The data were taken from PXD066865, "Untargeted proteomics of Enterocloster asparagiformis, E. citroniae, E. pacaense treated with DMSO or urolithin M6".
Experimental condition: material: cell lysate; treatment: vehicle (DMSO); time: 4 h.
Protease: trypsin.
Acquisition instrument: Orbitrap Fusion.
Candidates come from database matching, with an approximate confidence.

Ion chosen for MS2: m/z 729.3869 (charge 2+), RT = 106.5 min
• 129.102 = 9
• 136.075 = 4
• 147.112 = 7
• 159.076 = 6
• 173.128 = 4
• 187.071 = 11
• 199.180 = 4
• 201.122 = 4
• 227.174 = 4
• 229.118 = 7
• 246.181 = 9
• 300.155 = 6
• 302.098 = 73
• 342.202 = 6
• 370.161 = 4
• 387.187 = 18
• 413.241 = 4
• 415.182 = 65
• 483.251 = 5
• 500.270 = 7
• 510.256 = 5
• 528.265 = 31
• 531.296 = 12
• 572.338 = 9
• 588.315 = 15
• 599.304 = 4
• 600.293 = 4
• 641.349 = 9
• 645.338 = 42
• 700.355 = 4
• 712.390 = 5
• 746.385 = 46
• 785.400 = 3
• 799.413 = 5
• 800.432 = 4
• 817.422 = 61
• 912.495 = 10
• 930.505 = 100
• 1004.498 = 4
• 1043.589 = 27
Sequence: DADLILATGGPGMVK
Est. probability: 99%
Modifications: none; Calculated monoisotopic mass: 1456.7596 Da; Neutral mass: 1456.759 Da; Residues whose order the peaks leave open: D1-A2, P11-M13
Peak identities: 147.112 y1+, 246.181 y2+, 531.296 y5+, 588.315 y6+, 645.338 y7+, 746.385 y8+, 817.422 y9+, 930.505 y10+, 1043.589 y11+, 187.071 b2+, 302.098 b3+, 415.182 b4+, 528.265 b5+, 641.349 b6+, 712.390 b7+, 129.102 y1-H2O+, 799.413 y9-H2O+, 912.495 y10-H2O+, 510.256 b5-H2O+, 159.076 a2+, 387.187 a4+, 500.270 a5+, 199.180 int(LI-CO), 201.122 int(DL-CO), 227.174 int(LI), 229.118 int(DL), 300.155 int(ADL), 342.202 int(DLI), 413.241 int(ADLI)